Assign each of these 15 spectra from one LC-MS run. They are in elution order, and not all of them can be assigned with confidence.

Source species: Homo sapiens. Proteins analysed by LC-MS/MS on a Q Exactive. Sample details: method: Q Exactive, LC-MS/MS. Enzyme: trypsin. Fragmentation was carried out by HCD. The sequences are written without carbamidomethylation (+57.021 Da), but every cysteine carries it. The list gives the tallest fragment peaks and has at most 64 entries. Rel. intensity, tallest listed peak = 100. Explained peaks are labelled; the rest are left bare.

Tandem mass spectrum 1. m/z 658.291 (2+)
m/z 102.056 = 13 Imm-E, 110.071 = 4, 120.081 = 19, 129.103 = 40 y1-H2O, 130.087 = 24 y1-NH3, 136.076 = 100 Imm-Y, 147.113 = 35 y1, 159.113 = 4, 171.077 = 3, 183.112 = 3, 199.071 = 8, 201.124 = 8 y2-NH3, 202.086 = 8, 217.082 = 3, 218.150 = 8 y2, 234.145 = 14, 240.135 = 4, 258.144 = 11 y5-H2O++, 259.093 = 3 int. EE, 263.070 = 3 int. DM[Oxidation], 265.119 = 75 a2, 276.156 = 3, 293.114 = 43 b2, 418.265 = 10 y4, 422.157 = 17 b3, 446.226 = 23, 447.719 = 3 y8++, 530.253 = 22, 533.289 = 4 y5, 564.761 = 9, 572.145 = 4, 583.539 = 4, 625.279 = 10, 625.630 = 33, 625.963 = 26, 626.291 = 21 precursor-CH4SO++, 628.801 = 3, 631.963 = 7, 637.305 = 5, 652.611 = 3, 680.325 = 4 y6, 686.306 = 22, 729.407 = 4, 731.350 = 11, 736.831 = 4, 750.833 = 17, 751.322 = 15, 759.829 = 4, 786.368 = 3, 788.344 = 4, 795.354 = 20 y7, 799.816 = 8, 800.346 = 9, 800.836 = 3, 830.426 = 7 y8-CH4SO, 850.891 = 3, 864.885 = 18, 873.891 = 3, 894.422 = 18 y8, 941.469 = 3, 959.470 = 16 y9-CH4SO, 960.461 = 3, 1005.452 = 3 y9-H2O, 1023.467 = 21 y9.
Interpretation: YEEVDM[Oxidation]DSLAK
Probability correct: 99%
Formula: C55H86N12O23S; Theoretical neutral mass: 1314.5649 Da

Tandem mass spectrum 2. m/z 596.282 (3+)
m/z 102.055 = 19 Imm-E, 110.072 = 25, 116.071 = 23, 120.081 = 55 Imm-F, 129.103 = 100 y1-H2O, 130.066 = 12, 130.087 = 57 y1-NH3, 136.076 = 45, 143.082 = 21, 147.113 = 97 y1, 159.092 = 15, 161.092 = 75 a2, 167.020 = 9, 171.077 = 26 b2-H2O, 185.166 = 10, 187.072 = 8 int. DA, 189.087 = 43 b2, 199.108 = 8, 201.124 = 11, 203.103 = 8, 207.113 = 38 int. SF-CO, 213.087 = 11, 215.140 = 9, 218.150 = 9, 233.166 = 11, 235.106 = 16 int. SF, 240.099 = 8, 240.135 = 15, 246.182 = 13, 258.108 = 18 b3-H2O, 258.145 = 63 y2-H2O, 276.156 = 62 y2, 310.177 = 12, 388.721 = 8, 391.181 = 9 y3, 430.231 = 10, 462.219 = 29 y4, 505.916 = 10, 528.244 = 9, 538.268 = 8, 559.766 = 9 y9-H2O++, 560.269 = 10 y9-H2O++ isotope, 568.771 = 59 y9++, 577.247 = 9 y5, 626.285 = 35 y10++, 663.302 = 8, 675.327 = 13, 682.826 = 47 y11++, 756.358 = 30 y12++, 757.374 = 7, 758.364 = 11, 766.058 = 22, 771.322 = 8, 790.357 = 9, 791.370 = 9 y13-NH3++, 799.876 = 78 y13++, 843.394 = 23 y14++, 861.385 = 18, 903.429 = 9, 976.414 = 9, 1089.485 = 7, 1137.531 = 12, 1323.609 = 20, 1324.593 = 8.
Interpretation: TSSFLDQRFQDADEK
Probability correct: 99%
Formula: C76H115N21O29; Theoretical neutral mass: 1785.8170 Da

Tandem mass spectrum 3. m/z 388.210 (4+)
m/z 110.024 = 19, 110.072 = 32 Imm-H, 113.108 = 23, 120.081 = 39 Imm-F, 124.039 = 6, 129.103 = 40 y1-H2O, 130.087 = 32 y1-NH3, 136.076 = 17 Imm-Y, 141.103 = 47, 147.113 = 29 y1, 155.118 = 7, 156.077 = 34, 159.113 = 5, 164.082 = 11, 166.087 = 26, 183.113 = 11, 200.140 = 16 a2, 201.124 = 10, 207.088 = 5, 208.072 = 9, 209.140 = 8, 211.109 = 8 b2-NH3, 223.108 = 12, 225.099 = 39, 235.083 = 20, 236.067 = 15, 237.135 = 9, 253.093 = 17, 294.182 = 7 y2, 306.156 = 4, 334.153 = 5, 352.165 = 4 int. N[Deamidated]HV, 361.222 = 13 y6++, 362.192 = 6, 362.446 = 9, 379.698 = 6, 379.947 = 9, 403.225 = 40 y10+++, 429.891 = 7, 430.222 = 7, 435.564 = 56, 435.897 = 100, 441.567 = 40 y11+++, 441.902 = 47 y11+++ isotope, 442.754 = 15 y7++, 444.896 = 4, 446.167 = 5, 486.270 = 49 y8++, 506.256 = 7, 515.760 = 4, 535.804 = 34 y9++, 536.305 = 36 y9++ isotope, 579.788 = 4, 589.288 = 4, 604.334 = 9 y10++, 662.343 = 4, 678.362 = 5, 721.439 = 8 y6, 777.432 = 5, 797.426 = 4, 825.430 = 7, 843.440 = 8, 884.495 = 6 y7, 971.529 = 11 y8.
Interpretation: NLN[Deamidated]HVSYGRLTFK
Probability correct: 60%
Alternatives: N[Deamidated]LNHVSYGRLTFK (confidence 40%)

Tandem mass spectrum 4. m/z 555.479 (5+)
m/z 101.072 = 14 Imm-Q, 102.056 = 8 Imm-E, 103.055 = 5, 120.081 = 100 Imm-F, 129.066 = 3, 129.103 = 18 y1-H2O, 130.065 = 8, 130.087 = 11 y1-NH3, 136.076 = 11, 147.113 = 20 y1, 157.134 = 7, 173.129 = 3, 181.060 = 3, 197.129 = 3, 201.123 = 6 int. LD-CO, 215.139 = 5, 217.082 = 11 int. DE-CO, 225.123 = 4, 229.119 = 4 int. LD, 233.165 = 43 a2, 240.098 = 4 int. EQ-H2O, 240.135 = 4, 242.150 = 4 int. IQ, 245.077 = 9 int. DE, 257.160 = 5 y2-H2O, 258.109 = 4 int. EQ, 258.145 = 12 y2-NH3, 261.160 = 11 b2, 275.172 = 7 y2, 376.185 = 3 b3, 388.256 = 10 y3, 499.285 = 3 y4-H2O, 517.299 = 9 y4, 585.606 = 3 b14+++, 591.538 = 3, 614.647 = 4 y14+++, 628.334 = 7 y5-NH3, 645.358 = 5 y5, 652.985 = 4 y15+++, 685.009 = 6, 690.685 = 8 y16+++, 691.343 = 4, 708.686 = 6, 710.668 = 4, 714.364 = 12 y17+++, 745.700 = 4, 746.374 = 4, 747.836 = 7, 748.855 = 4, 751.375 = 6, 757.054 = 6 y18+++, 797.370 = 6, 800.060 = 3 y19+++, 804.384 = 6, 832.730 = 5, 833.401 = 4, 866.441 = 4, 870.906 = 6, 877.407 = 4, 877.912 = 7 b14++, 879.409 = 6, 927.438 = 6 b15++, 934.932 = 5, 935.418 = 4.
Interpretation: FLDEQAIDREHERDVFQQEIQK
Probability correct: 99%
Formula: C120H185N35O41; Theoretical neutral mass: 2772.3467 Da

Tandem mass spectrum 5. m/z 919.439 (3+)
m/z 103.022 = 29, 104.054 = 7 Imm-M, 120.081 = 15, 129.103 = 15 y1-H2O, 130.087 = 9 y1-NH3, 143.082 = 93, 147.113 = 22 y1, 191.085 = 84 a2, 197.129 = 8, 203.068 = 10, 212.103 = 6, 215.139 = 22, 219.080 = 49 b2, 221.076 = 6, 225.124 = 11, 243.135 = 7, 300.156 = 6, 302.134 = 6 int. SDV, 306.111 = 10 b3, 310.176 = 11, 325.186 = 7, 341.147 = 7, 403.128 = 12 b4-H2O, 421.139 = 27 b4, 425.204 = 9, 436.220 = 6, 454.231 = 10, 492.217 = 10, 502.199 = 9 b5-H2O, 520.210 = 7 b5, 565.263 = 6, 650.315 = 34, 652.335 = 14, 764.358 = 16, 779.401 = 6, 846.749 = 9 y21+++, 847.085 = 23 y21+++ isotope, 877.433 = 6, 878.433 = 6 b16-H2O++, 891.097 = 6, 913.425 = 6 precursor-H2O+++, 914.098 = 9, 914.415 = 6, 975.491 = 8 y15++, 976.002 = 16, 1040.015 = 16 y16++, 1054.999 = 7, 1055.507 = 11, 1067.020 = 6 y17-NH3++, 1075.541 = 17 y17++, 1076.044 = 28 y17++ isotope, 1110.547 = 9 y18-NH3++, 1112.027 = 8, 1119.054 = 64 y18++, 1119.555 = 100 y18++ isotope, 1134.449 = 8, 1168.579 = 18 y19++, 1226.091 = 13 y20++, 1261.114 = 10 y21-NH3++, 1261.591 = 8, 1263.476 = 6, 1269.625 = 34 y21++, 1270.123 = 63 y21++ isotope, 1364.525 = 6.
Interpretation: SMSDVSAEDVQNLRQLRYEEMQK
Probability correct: 90%
Formula: C113H186N34O42S2; Theoretical neutral mass: 2755.2905 Da

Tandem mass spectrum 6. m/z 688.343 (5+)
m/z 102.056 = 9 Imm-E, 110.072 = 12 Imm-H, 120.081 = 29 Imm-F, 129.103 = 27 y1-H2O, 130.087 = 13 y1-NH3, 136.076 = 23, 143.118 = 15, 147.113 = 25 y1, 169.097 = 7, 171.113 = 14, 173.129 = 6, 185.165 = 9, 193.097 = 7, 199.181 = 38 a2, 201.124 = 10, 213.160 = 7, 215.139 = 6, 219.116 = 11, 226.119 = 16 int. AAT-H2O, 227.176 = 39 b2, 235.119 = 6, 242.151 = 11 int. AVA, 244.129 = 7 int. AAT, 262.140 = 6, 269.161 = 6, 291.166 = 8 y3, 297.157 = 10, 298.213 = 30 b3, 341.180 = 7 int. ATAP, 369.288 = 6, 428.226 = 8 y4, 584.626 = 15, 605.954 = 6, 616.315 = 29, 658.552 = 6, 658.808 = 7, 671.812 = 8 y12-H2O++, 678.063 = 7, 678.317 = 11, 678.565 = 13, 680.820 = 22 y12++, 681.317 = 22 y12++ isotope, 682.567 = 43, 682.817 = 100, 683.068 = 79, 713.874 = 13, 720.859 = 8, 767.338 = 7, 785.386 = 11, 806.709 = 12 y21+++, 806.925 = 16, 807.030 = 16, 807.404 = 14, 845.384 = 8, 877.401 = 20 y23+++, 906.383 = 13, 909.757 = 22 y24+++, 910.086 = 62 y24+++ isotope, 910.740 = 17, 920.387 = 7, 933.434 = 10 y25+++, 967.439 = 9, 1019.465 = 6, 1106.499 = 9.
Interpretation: LLAVAATAPPDAPNREEVFDERAANFEN[Deamidated]HSGK
Probability correct: 50%
Alternatives: LLAVAATAPPDAPNREEVFDERAAN[Deamidated]FENHSGK (confidence 35%); other (confidence 15%)

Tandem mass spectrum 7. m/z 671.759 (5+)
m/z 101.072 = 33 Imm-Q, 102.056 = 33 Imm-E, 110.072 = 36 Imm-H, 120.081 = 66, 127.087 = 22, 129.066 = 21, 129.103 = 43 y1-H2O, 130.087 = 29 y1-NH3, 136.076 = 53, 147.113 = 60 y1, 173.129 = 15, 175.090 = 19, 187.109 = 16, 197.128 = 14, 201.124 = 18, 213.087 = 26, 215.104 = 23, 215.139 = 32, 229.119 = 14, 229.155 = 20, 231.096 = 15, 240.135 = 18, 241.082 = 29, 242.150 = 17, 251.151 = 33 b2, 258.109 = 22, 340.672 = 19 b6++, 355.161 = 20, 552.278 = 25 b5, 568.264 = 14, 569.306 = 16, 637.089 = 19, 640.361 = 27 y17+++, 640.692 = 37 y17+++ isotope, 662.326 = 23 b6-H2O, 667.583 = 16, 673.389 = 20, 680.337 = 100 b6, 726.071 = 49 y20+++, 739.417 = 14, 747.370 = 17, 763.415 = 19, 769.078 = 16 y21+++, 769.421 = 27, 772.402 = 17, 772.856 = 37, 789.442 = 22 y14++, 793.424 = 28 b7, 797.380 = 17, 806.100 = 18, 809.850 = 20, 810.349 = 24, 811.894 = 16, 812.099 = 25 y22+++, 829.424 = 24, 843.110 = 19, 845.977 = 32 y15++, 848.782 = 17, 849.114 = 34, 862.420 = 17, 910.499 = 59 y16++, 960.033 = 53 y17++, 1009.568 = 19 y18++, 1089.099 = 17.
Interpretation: LHTEAQIQEEGTVVELTGRQSSEITRTITK
Probability correct: 90%
Formula: C141H240N42O52; Theoretical neutral mass: 3353.7427 Da

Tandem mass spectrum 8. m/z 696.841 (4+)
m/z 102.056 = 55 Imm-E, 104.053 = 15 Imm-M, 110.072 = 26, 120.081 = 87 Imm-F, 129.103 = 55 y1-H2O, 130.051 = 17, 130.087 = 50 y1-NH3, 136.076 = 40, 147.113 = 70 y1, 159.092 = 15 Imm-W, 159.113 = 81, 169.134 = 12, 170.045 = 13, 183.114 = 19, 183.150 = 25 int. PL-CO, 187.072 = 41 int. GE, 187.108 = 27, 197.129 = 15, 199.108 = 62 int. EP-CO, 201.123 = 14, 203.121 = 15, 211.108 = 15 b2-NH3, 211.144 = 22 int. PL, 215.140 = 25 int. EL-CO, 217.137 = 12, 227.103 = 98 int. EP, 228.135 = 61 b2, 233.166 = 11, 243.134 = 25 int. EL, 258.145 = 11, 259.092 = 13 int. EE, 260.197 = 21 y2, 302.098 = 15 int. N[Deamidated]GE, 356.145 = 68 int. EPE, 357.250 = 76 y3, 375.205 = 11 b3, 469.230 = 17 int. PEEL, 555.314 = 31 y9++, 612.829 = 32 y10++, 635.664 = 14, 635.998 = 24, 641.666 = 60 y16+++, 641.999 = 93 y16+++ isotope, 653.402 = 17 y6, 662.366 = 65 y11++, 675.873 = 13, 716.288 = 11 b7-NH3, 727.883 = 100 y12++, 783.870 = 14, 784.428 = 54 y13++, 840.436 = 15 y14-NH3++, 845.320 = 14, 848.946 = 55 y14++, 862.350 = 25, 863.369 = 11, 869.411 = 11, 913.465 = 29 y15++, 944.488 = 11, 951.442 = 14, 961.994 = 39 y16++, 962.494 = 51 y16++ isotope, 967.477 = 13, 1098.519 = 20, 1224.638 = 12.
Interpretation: LNFN[Deamidated]GEGEPEELMVDNWRPAQPLK
Probability correct: 99%
Formula: C123H186N32O40S; Theoretical neutral mass: 2783.3225 Da

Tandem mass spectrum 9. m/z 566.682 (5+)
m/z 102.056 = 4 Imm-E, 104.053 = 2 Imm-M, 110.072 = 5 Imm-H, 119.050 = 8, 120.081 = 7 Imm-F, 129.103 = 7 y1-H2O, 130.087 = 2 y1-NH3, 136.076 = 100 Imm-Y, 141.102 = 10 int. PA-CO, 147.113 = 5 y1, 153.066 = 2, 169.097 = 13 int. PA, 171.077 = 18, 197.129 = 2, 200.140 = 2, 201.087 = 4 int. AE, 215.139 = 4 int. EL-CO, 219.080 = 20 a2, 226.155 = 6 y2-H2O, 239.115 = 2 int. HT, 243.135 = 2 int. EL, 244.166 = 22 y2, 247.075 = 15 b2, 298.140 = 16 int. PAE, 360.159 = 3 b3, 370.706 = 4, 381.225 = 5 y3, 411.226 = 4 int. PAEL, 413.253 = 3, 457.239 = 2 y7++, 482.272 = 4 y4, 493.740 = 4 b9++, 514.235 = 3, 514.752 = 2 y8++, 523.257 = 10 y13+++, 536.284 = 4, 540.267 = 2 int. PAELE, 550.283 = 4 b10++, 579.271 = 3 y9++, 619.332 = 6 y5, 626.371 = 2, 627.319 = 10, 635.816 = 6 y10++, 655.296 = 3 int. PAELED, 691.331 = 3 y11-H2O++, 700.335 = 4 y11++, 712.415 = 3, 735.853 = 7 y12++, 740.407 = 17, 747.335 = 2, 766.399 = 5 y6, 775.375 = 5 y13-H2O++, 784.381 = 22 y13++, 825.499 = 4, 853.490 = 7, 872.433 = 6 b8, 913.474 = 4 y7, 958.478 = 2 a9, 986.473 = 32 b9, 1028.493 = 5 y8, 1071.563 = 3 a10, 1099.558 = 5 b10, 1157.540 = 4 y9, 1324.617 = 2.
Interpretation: DMIIRGGENIYPAELEDFFHTHPK
Probability correct: 99%
Formula: C128H189N33O38S; Theoretical neutral mass: 2828.3592 Da

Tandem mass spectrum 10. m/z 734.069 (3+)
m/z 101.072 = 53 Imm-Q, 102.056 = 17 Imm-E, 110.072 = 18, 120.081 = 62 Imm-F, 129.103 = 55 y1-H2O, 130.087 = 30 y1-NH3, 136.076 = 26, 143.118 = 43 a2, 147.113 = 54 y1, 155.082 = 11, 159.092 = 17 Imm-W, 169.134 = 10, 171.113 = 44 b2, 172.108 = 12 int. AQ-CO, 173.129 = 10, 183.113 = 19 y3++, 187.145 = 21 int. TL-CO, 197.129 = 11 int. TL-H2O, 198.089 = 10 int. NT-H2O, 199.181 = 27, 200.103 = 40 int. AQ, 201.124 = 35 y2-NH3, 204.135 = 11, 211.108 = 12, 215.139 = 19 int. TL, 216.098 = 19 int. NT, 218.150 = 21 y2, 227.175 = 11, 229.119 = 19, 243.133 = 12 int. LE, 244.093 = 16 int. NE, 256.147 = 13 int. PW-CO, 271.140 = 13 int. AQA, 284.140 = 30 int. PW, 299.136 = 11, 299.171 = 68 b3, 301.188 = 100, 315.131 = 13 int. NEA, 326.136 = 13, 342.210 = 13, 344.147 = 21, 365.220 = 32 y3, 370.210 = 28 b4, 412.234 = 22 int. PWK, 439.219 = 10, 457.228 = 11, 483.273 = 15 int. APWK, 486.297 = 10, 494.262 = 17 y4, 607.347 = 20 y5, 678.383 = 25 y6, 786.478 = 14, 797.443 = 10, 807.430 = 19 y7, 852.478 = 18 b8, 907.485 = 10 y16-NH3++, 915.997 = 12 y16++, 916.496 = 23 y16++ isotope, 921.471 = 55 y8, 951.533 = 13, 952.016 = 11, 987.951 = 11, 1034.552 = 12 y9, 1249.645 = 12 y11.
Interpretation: VAQAPWKAVNTLNEALEFAK
Probability correct: 99%
Formula: C101H158N26O29; Theoretical neutral mass: 2199.1688 Da

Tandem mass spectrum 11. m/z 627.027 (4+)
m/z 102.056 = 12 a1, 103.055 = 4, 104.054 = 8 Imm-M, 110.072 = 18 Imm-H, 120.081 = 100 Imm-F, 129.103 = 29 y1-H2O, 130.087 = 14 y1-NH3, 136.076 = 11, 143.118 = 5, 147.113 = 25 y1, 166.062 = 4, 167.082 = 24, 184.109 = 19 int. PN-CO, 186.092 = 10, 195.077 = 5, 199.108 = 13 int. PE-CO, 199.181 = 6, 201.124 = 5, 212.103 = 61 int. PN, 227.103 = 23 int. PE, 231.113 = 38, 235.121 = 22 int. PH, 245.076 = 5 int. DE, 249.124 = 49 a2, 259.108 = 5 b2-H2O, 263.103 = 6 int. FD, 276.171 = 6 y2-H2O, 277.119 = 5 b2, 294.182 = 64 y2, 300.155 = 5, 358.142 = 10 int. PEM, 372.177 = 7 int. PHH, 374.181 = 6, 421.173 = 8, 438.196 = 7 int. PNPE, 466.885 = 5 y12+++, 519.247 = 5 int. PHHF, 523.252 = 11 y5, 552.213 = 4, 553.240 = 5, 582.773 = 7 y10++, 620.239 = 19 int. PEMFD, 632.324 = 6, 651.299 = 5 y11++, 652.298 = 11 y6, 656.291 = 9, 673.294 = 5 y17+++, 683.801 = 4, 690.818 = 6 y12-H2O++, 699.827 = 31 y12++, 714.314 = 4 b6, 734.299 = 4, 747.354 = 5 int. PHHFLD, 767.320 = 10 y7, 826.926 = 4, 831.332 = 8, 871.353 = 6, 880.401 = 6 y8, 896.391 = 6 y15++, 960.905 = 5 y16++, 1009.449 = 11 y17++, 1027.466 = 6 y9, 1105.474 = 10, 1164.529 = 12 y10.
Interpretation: EFPNPEMFDPHHFLDEGGN[Deamidated]FK
Probability correct: 99%
Formula: C115H153N27O35S; Theoretical neutral mass: 2504.0743 Da

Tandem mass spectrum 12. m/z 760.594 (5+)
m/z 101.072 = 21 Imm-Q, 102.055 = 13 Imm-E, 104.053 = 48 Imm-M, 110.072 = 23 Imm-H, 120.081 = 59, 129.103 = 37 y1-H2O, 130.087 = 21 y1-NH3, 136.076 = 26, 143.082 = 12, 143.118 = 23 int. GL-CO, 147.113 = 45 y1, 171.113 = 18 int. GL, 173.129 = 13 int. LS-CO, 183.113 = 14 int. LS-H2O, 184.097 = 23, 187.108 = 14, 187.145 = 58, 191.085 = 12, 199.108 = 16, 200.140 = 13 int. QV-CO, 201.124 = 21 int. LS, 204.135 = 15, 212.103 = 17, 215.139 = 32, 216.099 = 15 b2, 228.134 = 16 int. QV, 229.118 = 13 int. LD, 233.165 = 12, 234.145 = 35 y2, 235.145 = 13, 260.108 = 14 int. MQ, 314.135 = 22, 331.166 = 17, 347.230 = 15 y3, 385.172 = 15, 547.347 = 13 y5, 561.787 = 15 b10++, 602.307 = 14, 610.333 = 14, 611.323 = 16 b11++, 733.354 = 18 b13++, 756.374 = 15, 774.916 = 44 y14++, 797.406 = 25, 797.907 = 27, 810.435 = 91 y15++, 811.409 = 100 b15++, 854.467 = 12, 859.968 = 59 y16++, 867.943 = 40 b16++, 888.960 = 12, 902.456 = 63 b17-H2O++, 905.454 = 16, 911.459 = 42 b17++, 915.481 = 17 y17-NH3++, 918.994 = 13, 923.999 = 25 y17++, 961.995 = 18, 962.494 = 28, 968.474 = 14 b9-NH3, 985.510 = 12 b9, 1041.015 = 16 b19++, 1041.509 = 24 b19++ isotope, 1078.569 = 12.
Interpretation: SQGLDSRLQHVEDGVLSMQVASARQTESLESLLSK
Probability correct: 90%
Formula: C158H268N48O58S; Theoretical neutral mass: 3797.9218 Da

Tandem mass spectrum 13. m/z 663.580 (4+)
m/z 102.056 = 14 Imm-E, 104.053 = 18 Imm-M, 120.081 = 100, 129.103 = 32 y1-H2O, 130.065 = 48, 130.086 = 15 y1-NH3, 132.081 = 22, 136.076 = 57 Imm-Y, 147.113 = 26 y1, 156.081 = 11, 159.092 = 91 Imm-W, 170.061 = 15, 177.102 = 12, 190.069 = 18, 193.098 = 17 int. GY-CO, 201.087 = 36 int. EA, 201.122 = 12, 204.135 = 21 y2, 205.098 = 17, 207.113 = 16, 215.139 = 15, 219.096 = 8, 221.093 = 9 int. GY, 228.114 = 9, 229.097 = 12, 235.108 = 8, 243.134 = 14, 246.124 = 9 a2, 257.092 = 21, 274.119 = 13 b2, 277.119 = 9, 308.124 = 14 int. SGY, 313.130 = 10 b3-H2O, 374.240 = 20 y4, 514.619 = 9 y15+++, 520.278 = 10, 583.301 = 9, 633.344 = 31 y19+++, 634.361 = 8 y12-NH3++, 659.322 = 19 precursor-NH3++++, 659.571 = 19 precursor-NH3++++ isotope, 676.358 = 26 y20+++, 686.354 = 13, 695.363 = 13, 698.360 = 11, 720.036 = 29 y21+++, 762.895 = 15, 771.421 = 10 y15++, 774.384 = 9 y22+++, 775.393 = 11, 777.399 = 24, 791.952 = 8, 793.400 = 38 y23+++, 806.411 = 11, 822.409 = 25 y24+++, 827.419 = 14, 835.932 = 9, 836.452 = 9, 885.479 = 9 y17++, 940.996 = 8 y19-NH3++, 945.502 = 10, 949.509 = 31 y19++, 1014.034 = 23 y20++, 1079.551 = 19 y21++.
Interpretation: WSGYMEGAVEAGERAAREVLN[Deamidated]GLGK
Probability correct: 99%
Formula: C114H179N33O38S; Theoretical neutral mass: 2650.2809 Da

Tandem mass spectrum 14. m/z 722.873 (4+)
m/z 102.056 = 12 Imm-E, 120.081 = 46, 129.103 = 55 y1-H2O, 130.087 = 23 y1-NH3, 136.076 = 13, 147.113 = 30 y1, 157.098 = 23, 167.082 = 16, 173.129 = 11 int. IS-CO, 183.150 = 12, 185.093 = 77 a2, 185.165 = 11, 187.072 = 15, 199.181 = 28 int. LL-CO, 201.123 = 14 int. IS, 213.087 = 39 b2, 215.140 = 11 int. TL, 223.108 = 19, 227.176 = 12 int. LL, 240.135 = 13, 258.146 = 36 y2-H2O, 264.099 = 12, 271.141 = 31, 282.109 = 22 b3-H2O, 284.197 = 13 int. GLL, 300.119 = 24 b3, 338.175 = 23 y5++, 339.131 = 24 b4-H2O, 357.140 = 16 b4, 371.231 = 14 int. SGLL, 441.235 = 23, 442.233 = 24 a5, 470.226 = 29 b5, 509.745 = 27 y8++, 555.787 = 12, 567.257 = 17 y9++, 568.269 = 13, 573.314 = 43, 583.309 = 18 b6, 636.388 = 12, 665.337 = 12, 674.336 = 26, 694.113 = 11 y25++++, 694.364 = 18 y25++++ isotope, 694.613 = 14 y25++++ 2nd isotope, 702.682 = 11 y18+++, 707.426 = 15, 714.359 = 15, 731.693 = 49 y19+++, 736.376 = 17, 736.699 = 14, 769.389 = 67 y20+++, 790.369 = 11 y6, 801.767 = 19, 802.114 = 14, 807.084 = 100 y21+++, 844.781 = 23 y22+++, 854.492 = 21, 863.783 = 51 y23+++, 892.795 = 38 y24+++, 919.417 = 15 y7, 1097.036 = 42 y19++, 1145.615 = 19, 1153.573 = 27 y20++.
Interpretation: DPSGLLISVIRTLSTSDDVEDRENEK
Probability correct: 99%
Formula: C120H202N34O48; Theoretical neutral mass: 2887.4411 Da

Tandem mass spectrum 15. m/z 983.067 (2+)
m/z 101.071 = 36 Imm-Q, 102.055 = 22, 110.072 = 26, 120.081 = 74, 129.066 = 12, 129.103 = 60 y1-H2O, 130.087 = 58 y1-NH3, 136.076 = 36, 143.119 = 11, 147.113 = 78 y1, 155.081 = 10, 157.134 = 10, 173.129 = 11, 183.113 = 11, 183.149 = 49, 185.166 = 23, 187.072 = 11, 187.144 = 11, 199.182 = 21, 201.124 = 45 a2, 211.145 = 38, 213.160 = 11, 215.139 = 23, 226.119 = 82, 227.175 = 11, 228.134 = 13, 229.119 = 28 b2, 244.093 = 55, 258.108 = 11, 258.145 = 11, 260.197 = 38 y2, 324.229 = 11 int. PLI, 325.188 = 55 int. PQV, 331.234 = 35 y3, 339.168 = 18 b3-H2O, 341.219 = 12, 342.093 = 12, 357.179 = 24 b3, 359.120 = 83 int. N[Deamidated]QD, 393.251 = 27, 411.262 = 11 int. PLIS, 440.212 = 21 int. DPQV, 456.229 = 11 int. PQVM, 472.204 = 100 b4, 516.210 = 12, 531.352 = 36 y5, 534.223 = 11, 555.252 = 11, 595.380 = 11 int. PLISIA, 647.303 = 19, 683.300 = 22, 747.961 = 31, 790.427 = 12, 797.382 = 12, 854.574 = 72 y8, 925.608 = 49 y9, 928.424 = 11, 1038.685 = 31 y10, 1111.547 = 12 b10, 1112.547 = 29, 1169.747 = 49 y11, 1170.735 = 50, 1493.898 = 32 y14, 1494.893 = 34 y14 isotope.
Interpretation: IN[Deamidated]QDPQVMLAPLISIALK
Probability correct: 80%
Alternatives: INQ[Deamidated]DPQVMLAPLISIALK (confidence 15%)